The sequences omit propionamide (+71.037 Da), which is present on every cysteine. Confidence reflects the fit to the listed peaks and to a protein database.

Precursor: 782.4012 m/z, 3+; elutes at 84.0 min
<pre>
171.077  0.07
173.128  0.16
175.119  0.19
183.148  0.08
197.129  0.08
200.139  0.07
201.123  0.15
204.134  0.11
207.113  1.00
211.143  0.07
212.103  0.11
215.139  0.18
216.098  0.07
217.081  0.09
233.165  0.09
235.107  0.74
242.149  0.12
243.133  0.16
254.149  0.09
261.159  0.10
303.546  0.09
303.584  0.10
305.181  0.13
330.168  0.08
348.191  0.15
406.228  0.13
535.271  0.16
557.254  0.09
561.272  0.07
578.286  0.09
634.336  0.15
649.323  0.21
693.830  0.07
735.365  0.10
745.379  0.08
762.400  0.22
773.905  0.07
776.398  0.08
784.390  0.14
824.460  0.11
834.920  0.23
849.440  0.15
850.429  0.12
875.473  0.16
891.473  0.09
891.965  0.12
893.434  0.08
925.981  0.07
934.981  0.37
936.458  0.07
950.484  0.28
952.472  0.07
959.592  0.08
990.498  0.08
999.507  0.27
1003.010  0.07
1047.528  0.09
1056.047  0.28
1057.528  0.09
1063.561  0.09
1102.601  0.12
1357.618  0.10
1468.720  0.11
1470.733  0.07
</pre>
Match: SFLESLTVNTENLLQVETTGK with a sodium ion in place of a proton (+21.982 Da) (unlocalised) - fairly confident
Protein match: Phenazine biosynthesis-like domain-containing protein (PBLD, Q2HJF4)
Taxon: Bos taurus
Measured neutral mass: 2344.182 Da
Peaks accounted for:
- 204.134: y2
- 305.181: y3
- 406.228: y4
- 535.271: y5
- 634.336: y6
- 762.400: y7
- 875.473: y8
- 1102.601: y10
- 1468.720: y13
- 784.390: y14^2
- 834.920: y15^2
- 891.473: y16^2
- 934.981: y17^2
- 999.507: y18^2
- 1056.047: y19^2
- 235.107: b2
- 348.191: b3
- 1357.618: b12
- 1470.733: b13
- 745.379: y7-NH3
- 925.981: y17-H2O^2
- 990.498: y18-H2O^2
- 1047.528: y19-NH3^2
- 207.113: a2
- 776.398: prec-H2O^3
- 173.128: internal-SL-CO
- 197.129: internal-LT-H2O
- 201.123: internal-SL
- 215.139: internal-LT
- 216.098: internal-NT
- 217.081: internal-ES
- 233.165: internal-FL-CO
- 242.149: internal-LQ
- 243.133: internal-LE
- 261.159: internal-FL

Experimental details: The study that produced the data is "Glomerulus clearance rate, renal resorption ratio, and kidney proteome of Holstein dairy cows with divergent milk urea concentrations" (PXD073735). The sample was taken from Bos taurus. Sample conditions: strain: German Holstein; material: kidney cortex and medulla; medium: total mixed ration, 15% crude protein. Cleavage enzyme: trypsin. Data were collected on Q Exactive HF.